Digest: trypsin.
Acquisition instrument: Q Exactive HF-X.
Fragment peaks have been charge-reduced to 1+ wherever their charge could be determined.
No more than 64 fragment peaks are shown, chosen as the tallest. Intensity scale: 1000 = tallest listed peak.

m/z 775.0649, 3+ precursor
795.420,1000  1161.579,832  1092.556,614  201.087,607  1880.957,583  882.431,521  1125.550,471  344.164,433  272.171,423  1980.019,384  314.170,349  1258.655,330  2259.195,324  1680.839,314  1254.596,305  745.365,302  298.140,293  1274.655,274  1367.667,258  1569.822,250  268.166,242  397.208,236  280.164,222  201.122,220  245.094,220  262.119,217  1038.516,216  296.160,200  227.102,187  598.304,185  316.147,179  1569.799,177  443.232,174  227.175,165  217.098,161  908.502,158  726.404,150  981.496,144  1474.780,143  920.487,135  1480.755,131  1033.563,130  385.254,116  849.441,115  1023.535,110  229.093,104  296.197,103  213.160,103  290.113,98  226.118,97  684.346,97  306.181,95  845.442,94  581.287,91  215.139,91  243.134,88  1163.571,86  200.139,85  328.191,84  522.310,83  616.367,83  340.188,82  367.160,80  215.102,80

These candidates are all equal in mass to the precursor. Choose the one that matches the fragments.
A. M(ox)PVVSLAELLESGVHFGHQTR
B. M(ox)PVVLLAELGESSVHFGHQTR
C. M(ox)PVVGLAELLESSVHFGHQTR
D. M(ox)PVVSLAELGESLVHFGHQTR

A fits best.

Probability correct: 0.99
What each peak is: a2 = 217.098 | b2 = 245.094 | b3-CH4SO = 280.164 | int LAE-H2O = 296.160 | int PVV = 296.197 | int LAE = 314.170 | b3 = 344.164 | b4 = 443.232 | y5 = 598.304 | y12(2+) = 684.346 | y6 = 745.365 | y7 = 882.431 | y8 = 981.496 | y9 = 1038.516 | y10 = 1125.550 | y11 = 1254.596 | y12 = 1367.667 | y13 = 1480.755 | y15 = 1680.839 | y17 = 1880.957 | y18 = 1980.019